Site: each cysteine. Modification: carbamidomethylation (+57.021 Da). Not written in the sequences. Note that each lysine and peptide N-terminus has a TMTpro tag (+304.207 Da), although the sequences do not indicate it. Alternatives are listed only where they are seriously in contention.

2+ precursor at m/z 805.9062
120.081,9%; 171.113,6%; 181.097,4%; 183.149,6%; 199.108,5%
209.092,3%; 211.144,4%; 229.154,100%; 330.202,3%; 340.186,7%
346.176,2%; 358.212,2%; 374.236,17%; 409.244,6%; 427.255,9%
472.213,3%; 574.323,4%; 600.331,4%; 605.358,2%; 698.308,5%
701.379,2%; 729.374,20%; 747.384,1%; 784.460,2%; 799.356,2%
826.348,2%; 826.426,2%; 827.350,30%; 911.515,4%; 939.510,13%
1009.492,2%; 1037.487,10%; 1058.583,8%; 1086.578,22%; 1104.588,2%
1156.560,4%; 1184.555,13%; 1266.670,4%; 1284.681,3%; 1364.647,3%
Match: S(+79.97)PEEPLFPTPL
Confidence in the match: confident
PTMs: phosphorylation on S1 | Monoisotopic mass: 1609.7965 Da | Precursor error: +0.8 ppm | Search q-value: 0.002 | Taxon: Mus musculus | Order not shown by the fragments: P2-E3, P5-L6, P10-L11
Explained peaks: y2 = 229.154, y3 = 330.202, y4 = 427.255, y5 = 574.323, y7 = 784.460, b1 = 472.213, b3 = 698.308, b4 = 827.350, b6 = 1037.487, b7 = 1184.555, y2-H2O = 211.144, y4-H2O = 409.244, b3-H3PO4 = 600.331, b4-H3PO4 = 729.374, b5-H3PO4 = 826.426, b6-H3PO4 = 939.510, b7-H3PO4 = 1086.578, b9-H3PO4 = 1284.681, b9-H2O = 1364.647, a4 = 799.356, a6 = 1009.492, a7 = 1156.560, PT-CO internal = 171.113, PT-H2O internal = 181.097, PT internal = 199.108, EPL internal = 340.186, FPT internal = 346.176, PLF internal = 358.212, imm. F = 120.081

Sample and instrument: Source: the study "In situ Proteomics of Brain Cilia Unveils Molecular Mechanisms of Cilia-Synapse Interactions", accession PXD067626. Taxonomy: Mus musculus. Conditions of this sample: extract: streptavidin-enriched biotinylated proteins. The proteins had been digested by trypsin. Fragmentation technique: HCD.